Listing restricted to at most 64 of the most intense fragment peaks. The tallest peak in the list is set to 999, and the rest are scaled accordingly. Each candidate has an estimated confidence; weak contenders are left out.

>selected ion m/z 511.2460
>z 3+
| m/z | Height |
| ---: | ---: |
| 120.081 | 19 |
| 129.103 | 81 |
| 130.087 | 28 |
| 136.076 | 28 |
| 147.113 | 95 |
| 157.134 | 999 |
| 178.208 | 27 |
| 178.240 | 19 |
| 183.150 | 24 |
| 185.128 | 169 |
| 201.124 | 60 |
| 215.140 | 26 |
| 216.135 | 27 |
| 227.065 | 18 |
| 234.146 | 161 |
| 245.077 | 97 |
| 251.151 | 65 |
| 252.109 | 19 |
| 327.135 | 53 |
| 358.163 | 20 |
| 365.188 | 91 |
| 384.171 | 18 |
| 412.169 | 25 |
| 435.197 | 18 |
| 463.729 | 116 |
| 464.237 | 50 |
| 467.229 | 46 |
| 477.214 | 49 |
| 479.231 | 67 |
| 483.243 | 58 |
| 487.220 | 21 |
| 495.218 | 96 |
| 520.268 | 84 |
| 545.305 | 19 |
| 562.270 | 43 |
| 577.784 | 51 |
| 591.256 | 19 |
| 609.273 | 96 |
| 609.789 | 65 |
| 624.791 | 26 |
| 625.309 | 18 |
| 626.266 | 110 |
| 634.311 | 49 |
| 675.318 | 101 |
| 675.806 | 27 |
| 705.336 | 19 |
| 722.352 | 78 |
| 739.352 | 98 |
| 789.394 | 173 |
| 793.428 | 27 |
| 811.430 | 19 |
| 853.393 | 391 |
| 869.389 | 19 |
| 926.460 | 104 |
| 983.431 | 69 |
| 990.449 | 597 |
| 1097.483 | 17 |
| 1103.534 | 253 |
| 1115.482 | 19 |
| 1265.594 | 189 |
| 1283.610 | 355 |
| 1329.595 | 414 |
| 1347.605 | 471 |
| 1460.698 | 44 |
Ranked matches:
  AIEDIHNLM(ox)NMSK (confidence 0.95)
Mods: oxidation on M9; Formula: C63H106N18O22S2; Monoisotopic mass: 1530.7170 Da; Explained intensity: 77%; Backbone bonds with an ion: 12 of 12; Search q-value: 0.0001; Neutral mass: 1530.716 Da; Order not shown by the fragments: none
Ions assigned:
ion	m/z
y1-H2O	129.103
y1-NH3	130.087
y1	147.113
a2	157.134
b2	185.128
y2-H2O	216.135
internal ED-H2O	227.065
y2	234.146
internal ED	245.077
internal IH	251.151
internal HN	252.109
internal IED	358.163
y3	365.188
y4	479.231
y8-NH3²⁺	487.220
internal EDIH	495.218
y5-CH4SO	562.270
y10-CH4SO²⁺	577.784
y10²⁺	609.789
y5	626.266
y6	739.352
y7-CH4SO	789.394
y7	853.393
y8-CH4SO	926.460
y8	990.449
y9	1103.534
y11-CH4SO	1283.610
y11-H2O	1329.595
y11	1347.605
y12	1460.698

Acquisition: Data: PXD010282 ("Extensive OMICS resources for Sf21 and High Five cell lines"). Species in the dataset: Spodoptera frugiperda and Trichoplusia ni. Sample conditions: strain: High Five; material: cells; extract: tryptic peptides, high pH reversed-phase prefractionated; method: MaxQuant Andromeda peak list, HCD FTMS. Enzymatic digestion was performed using trypsin. Fragments with a clear isotope pattern were recalculated as singly charged ions.